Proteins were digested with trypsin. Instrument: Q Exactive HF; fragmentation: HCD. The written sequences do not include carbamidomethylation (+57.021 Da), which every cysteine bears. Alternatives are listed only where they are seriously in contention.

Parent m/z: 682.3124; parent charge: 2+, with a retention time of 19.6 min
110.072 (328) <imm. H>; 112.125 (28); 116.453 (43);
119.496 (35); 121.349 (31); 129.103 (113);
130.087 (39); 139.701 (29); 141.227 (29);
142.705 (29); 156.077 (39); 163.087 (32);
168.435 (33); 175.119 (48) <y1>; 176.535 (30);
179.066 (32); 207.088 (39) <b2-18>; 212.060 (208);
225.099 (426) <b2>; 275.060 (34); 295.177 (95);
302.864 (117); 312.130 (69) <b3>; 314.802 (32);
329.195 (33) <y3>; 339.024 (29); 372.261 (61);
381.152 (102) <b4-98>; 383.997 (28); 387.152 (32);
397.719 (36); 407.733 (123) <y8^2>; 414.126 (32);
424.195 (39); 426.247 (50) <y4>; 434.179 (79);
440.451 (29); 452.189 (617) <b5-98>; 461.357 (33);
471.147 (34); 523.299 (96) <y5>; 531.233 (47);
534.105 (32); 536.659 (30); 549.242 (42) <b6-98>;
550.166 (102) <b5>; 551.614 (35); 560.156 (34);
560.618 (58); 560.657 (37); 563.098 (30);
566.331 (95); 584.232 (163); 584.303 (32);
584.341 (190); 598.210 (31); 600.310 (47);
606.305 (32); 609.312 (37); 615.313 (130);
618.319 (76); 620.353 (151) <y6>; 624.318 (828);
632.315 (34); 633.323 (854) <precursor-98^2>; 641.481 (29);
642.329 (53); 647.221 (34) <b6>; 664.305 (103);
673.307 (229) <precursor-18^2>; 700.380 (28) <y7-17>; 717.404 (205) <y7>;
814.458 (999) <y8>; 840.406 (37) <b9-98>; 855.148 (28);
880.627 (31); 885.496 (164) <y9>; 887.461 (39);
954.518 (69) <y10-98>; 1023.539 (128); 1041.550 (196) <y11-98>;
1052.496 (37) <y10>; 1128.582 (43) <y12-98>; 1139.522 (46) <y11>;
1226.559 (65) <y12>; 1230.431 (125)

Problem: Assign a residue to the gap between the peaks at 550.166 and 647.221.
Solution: Gap of 97.055 observed, consistent with residue mass 97.053 for proline (P).

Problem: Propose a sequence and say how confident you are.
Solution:
1) HSSS[Phospho]APPPPPPGR (very high, 99%)

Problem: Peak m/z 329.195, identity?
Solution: Assignment for m/z 329.195: y3, i.e. the last 3 residues (PGR), charge 1+.

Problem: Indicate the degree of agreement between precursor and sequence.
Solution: Theory gives m/z 682.3114; the error is then +1.5 ppm.

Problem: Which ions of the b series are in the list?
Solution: b2, b3, b5 and b6.